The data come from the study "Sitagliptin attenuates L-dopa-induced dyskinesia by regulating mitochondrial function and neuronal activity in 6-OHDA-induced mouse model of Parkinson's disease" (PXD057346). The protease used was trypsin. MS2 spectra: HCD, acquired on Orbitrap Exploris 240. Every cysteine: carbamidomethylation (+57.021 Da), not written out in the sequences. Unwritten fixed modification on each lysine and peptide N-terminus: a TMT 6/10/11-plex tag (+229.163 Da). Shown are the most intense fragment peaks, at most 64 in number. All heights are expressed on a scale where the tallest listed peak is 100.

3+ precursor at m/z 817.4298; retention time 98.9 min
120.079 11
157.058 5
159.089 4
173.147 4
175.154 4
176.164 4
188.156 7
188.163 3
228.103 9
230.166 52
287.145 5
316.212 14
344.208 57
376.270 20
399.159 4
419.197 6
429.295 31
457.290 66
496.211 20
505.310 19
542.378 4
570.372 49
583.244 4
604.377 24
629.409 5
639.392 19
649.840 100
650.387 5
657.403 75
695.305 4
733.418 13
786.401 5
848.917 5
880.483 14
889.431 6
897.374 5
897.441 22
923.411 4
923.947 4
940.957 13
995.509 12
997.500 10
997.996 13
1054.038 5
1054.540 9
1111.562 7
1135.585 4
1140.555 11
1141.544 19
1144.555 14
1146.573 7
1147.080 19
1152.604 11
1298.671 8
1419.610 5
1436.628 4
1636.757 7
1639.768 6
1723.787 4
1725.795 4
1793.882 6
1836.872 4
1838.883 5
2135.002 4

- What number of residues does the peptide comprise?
  The peptide has 16 residues.

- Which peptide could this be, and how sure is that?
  {"NIISPPWDFRDFEVEK": "confident, 99%"}

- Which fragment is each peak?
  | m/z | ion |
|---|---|
| 120.08 | imm. F |
| 159.09 | imm. W |
| 230.17 | tag ion |
| 316.21 | a1 |
| 344.21 | b1 |
| 376.27 | y1 |
| 399.16 | int(PWD) |
| 419.20 | int(DFR) |
| 429.30 | a2 |
| 457.29 | b2 |
| 496.21 | int(PPWD) |
| 505.31 | y2 |
| 542.38 | a3 |
| 570.37 | b3 |
| 604.38 | y3 |
| 629.41 | a4 |
| 639.39 | b4-H2O |
| 649.84 | y8^2+ |
| 657.40 | b4 |
| 733.42 | y4 |
| 848.92 | y11^2+ |
| 880.48 | y5 |
| 897.44 | y12^2+ |
| 923.95 | b13^2+ |
| 940.96 | y13^2+ |
| 995.51 | y6 |
| 997.50 | y14^2+ |
| 998.00 | y14^2+ isotope |
| 1054.04 | y15^2+ |
| 1054.54 | y15^2+ isotope |
| 1135.59 | b8-NH3 |
| 1152.60 | b8 |
| 1298.67 | y8 |
| 1793.88 | y12 |

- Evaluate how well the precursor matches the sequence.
  Theoretical m/z 817.4422; mass error -15.2 ppm.

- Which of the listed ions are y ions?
  y1, y2, y3, y4, y5, y6, y8, y11, y12, y13, y14 and y15.